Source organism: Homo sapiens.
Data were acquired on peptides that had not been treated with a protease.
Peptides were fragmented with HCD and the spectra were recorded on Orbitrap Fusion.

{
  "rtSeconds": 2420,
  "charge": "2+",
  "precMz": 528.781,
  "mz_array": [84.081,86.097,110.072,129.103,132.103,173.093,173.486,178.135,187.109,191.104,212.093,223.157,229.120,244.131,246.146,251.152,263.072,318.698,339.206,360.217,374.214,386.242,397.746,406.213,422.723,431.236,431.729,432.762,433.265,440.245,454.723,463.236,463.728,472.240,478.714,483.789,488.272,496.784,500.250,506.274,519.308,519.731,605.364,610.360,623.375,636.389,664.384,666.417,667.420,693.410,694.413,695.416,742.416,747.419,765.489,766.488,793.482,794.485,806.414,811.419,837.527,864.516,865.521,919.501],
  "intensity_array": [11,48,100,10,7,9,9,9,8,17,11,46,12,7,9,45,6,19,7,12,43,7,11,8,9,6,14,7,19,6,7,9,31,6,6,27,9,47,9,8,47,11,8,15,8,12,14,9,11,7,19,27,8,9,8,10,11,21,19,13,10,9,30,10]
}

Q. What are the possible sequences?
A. HLKDGIM(ox)NL
Certainty: very strong, 99%
Alternatives: none

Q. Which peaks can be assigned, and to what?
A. immonium K-NH3 = 84.081; immonium L/I = 86.097; immonium H = 110.072; y1 = 132.103; a2 = 223.157; y2-NH3 = 229.120; y2 = 246.146; b2 = 251.152; b7^2+ = 406.213; b8-NH3^2+ = 454.723; b8^2+ = 463.236; precursor-CH4SO^2+ = 496.784; a6 = 636.389; b6 = 664.384; y7-CH4SO = 742.416; b7-CH4SO = 747.419; y7 = 806.414; b7 = 811.419; y8 = 919.501

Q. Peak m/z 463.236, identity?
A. m/z 463.236 corresponds to b8^2+, i.e. the first 8 residues (HLKDGIMN), charge 2+.

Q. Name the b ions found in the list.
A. b2, b6, b7 and b8.

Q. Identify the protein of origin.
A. Transcription initiation factor IIA subunit 1 (GTF2A1, P52655), residues 352 to 360.

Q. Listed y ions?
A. y1, y2, y7 and y8.